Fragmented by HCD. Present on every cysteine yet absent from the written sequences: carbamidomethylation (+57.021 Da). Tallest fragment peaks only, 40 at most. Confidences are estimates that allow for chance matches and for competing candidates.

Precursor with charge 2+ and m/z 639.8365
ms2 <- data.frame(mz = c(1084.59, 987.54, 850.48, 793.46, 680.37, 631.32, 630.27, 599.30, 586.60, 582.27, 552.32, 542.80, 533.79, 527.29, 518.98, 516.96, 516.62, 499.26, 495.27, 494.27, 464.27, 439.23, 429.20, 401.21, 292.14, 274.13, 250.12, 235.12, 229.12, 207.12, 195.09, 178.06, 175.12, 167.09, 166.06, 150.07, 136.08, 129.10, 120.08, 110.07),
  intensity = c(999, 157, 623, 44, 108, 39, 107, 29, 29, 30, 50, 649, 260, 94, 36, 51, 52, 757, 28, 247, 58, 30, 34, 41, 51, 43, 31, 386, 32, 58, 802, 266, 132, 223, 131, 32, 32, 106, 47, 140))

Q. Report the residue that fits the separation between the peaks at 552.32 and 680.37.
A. That is a gap of 128.05, so it matches glutamine (Q) (residue mass 128.06).

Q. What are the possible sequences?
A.
1. GHPHGLQITYR - 99%

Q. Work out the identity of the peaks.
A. 110.07 Imm-H, 136.08 Imm-Y, 167.09 a2+, 175.12 y1+, 195.09 b2+, 207.12 int(HP-CO), 235.12 int(HP), 274.13 b3-H2O+, 292.14 b3+, 429.20 b4+, 439.23 y3+, 494.27 y8++, 533.79 y9-H2O++, 542.80 y9++, 552.32 y4+, 599.30 b6+, 680.37 y5+, 793.46 y6+, 850.48 y7+, 987.54 y8+, 1084.59 y9+